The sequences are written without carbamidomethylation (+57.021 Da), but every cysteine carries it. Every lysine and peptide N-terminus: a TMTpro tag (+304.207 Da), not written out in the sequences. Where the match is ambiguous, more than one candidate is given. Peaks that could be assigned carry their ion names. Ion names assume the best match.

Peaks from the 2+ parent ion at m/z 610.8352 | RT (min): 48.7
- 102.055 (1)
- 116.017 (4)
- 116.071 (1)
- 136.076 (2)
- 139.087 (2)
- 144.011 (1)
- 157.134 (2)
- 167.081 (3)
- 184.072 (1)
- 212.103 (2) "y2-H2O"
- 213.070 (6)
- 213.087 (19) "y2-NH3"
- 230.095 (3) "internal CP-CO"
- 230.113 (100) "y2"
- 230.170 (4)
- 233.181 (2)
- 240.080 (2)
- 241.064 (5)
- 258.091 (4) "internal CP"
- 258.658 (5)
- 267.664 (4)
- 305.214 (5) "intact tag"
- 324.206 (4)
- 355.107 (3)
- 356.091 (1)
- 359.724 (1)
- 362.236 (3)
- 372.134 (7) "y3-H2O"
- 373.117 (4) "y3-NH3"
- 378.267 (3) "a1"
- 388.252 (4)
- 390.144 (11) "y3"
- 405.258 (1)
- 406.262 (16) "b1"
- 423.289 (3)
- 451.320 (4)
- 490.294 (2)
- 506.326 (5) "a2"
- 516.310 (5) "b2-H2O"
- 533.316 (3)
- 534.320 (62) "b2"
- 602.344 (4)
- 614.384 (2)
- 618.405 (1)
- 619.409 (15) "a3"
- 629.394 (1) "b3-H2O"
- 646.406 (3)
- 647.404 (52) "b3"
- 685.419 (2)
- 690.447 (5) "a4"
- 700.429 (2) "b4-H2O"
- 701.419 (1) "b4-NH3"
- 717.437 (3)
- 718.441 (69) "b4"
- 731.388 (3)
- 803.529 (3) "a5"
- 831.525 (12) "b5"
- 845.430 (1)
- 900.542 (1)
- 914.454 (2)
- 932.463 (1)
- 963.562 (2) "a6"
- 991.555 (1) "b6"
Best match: TQIAICPN
Probability: 0.99
Other possibilities: -
Modified residues: only the fixed ones | Chemical formula: C46[13C]7H90N12[15N]2O16S | Calculated monoisotopic mass: 1219.6555 Da | Residues the ladder does not order: P7-N8

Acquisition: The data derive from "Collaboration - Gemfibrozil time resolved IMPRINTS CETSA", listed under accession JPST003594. Source organism: Homo sapiens. Recorded for this sample: strain: PC3; fraction: 8. Peptides were generated by digestion with trypsin. Mass spectrometer Q Exactive, fragmentation HCD.